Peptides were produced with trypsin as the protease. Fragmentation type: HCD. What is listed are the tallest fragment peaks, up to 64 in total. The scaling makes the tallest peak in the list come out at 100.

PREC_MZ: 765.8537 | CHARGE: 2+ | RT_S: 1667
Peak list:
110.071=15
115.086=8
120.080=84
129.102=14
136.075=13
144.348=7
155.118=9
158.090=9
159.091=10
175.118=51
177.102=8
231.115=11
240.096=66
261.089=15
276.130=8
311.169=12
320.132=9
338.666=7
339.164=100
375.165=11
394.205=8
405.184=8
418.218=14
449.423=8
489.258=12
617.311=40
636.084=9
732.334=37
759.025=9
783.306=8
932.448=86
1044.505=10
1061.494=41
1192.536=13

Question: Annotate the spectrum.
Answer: 158.09 y1-NH3 | 159.09 immonium W | 175.12 y1 | 231.12 internal-VM | 240.10 b2 | 261.09 internal-ME | 311.17 a3 | 339.16 b3 | 418.22 y3 | 489.26 y4 | 617.31 y5 | 732.33 y6 | 932.45 y8 | 1061.49 y9 | 1192.54 y10

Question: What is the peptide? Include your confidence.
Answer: (-17.03)-QQVMESLDQAGWR
How sure: confident